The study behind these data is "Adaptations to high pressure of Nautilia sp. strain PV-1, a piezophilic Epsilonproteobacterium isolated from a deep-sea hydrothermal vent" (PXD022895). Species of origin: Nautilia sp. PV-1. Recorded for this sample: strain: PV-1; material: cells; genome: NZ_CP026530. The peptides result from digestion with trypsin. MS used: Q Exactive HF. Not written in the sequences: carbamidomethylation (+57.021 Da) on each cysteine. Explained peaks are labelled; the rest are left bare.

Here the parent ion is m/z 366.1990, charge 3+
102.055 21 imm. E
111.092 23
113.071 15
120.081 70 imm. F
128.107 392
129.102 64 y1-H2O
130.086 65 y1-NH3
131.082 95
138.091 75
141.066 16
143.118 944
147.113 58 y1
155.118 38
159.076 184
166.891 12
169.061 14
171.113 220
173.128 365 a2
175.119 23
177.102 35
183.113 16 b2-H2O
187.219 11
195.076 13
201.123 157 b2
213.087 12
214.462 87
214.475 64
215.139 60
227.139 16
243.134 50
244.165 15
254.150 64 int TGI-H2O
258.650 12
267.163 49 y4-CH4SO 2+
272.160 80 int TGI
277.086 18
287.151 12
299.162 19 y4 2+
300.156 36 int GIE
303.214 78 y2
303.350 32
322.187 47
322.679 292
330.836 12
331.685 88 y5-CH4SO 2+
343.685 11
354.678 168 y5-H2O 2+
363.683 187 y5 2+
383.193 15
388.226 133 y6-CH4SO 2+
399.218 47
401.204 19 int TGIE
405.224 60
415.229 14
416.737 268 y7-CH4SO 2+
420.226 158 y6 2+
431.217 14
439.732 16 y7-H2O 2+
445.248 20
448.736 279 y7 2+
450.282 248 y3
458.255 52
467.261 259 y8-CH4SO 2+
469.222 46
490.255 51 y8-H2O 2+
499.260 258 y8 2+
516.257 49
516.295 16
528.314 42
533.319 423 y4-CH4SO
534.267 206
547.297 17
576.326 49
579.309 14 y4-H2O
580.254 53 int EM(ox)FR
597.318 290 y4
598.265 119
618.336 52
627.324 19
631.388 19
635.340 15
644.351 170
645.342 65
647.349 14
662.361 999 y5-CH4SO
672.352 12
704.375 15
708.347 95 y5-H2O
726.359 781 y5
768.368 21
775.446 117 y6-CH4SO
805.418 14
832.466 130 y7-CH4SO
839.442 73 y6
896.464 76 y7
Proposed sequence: VTGIEM(ox)FRK
Confidence: very strong
Other contenders: -
Modified residues: oxidation on M6
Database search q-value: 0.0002
From protein: Elongation factor Tu (tuf, B9L7I8)
Location: 261-269
Measured neutral mass: 1095.575 Da
Order not fixed by the main ion series: none